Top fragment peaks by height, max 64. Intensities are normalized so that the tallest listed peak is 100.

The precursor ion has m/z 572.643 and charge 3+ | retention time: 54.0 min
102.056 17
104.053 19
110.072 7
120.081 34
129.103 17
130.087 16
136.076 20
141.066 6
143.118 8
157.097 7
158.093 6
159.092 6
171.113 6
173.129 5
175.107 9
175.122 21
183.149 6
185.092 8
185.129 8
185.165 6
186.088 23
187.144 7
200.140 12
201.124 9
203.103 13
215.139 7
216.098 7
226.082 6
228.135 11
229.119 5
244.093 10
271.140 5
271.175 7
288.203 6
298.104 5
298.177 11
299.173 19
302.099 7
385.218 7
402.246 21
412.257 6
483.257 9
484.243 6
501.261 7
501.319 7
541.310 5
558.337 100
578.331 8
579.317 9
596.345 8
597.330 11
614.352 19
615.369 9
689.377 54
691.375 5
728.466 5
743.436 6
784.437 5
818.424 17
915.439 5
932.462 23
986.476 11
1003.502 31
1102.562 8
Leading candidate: TTLANIVANEMGVNLR, 0.99
Mods: none | Formula: C72H126N22O24S | Matched intensity: 77% | Bond coverage: 11 of 15 | Measured neutral mass: 1714.907 Da | Order not shown by the fragments: L3-I6
Labelled peaks:
102.056 17 immonium E
104.053 19 immonium M
110.072 7 n/a
120.081 34 n/a
129.103 17 internal GV-CO
130.087 16 n/a
136.076 20 n/a
141.066 6 n/a
143.118 8 internal VA-CO
157.097 7 internal GV
158.093 6 y1-NH3
159.092 6 n/a
171.113 6 internal VA
173.129 5 n/a
175.107 9 a2
175.122 21 y1
183.149 6 n/a
185.092 8 b2-H2O
185.129 8 internal LA
185.165 6 n/a
186.088 23 internal AN
187.144 7 internal TL-CO
200.140 12 internal NI-CO
201.124 9 n/a
203.103 13 b2
215.139 7 internal TL
216.098 7 internal NE-CO
226.082 6 internal NE-H2O
228.135 11 internal NI
229.119 5 n/a
244.093 10 internal NE
271.140 5 internal GVN
271.175 7 y2-NH3
288.203 6 y2
298.104 5 n/a
298.177 11 b3-H2O
299.173 19 internal LAN
302.099 7 n/a
385.218 7 y3-NH3
402.246 21 y3
412.257 6 internal LANI
483.257 9 b5-H2O
484.243 6 b5-NH3
501.261 7 n/a
501.319 7 y4
541.310 5 y5-NH3
558.337 100 y5
578.331 8 n/a
579.317 9 n/a
596.345 8 b6-H2O
597.330 11 b6-NH3
614.352 19 b6
615.369 9 n/a
689.377 54 y6
691.375 5 n/a
728.466 5 n/a
743.436 6 n/a
784.437 5 n/a
818.424 17 y7
915.439 5 y8-NH3
932.462 23 y8
986.476 11 y9-NH3
1003.502 31 y9
1102.562 8 y10

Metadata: Enzymatic digestion was performed using trypsin. Recorded on Q Exactive.